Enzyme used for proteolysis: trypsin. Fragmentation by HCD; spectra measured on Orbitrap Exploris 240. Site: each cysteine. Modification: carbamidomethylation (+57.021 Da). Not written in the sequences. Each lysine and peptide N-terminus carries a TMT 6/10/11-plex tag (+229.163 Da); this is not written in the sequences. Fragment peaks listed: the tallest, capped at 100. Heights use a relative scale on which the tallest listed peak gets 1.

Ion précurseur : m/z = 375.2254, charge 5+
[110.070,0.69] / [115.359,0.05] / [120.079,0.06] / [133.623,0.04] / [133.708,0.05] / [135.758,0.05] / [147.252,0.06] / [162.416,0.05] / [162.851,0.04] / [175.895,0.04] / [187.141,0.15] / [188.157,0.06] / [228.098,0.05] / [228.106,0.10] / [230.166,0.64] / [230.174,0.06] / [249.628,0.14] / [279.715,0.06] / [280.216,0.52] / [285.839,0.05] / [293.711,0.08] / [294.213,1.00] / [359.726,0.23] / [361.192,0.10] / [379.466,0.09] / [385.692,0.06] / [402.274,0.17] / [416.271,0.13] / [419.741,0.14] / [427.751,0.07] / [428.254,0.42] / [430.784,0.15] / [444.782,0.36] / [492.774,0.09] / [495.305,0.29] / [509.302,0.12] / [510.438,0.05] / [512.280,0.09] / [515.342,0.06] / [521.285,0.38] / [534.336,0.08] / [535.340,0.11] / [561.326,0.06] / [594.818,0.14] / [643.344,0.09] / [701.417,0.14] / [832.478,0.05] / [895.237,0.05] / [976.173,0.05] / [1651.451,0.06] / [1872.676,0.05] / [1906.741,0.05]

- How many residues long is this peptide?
  Its length is 9 residues.

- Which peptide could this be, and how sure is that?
  #1 KPFGEHWRK (prob. 0.99)

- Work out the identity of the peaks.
  - b1 2+, 294.213
- immonium H, 110.070
- whole tag, 230.166
- y4 2+, 428.254
- y6 2+, 521.285
- b4 2+, 444.782
- y3 2+, 359.726
- y7 2+, 594.818
- y4-NH3 2+, 419.741
- y3-NH3, 701.417
- b3 2+, 416.271
- b5 2+, 509.302
- y5 2+, 492.774
- y6-H2O 2+, 512.280
- y8 2+, 643.344
- immonium F, 120.079
- y2-NH3, 515.342
- y4 3+, 285.839

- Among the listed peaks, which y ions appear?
  y3, y4, y5, y6, y7 and y8.